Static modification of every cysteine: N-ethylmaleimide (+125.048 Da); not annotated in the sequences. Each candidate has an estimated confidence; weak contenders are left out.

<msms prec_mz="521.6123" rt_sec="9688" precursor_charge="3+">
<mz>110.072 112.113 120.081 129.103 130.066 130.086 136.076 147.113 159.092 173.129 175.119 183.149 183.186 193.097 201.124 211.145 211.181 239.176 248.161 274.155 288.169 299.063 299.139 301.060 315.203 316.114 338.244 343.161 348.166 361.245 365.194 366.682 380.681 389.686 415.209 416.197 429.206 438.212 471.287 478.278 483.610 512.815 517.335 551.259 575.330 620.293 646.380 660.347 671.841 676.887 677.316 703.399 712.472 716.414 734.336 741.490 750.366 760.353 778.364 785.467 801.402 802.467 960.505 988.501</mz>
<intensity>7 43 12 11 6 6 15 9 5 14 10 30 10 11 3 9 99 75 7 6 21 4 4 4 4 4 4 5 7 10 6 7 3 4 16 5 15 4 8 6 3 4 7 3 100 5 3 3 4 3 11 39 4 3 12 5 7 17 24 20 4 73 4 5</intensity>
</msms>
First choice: NRYWGTPIPIW(kyn)R (prob. 90%)
Modified residues: oxidation to kynurenine on W11 | Elemental formula: C74H107N21O17 | Monoisotopic mass: 1561.8154 Da | Precursor error: -0.2 ppm | Matched intensity: 32% | Bonds covered: 8 of 11 | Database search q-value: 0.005 | Protein: Isoleucine--tRNA ligase, cytoplasmic (IleRS, Q8MSW0) | Position in protein: 469-480 | Precursor neutral mass: 1561.815 Da | Stretches of unproven order: N1-W4
Fragment matches:
ion	m/z
Imm-Y	136.08
Imm-W	159.09
y(1)	175.12
y(4)^2+	288.17
y(2)-NH3	348.17
y(2)	365.19
b(6)-H2O^2+	380.68
b(6)^2+	389.69
b(7)-H2O^2+	429.21
b(7)^2+	438.21
y(3)	478.28
y(4)	575.33
b(4)	620.29
b(5)	677.32
a(6)	750.37
b(6)-H2O	760.35
b(6)	778.36
y(6)	785.47
a(8)	960.51
b(8)	988.50

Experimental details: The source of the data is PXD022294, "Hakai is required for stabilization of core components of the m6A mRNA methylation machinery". In terms of species, the sample is from Drosophila melanogaster. Protease used: trypsin. The peptide ions were fragmented by HCD; the mass spectrometer was Q Exactive Plus.